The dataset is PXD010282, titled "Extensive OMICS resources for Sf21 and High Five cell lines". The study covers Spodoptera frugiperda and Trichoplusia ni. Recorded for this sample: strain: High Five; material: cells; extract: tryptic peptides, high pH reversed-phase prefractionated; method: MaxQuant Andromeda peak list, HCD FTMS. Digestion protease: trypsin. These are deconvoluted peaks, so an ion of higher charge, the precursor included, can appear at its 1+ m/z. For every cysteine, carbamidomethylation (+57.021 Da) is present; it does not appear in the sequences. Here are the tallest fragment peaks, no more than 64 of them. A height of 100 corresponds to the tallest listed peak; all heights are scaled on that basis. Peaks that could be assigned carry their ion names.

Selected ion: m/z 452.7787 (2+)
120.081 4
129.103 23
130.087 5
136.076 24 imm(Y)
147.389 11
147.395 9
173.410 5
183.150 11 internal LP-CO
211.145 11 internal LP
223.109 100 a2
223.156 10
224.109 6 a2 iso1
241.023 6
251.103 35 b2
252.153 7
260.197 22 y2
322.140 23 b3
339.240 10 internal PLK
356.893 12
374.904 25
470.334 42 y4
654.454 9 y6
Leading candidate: SYALPLKI
Match confidence: 0.95
Modifications: none
Theoretical neutral mass: 903.5430 Da
Intensity explained: 72%
Backbone bonds with an ion: 4 of 7
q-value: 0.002
Specificity: one end was not made by the enzyme